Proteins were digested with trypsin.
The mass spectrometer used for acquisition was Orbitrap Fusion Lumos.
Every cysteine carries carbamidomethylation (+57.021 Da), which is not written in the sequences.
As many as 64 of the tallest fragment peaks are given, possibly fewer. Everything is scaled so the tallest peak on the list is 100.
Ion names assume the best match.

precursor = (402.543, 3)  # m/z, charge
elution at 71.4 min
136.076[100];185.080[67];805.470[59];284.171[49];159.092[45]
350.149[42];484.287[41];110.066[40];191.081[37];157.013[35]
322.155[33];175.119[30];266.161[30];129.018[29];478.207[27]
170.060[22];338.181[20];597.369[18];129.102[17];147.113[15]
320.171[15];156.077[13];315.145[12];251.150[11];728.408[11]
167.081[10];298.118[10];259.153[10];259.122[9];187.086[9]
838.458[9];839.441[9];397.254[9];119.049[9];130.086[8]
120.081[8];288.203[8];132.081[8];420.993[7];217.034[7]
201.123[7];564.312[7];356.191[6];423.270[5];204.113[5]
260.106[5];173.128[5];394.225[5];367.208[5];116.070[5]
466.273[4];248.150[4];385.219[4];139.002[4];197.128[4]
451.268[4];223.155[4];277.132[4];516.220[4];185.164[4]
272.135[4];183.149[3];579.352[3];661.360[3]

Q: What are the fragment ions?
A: 129.102 is y1-H2O, 130.086 is y1-NH3, 136.076 is immonium Y, 147.113 is y1, 159.092 is immonium W, 173.128 is int(LS-CO), 201.123 is int(LS), 223.155 is int(LH-CO), 251.150 is int(LH), 260.106 is int(QM), 266.161 is y2-H2O, 284.171 is y2, 315.145 is int(WQ), 320.171 is int(SLH-H2O), 322.155 is a2, 338.181 is int(SLH), 350.149 is b2, 356.191 is y6-NH3²⁺, 397.254 is y3, 451.268 is int(LSLH), 466.273 is y4-H2O, 478.207 is b3, 484.287 is y4, 579.352 is y5-H2O, 597.369 is y5, 728.408 is y6, 838.458 is y7-H2O, 839.441 is y7-NH3

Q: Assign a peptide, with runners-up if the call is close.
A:
#1 YWQMLSLHK, secure, 99%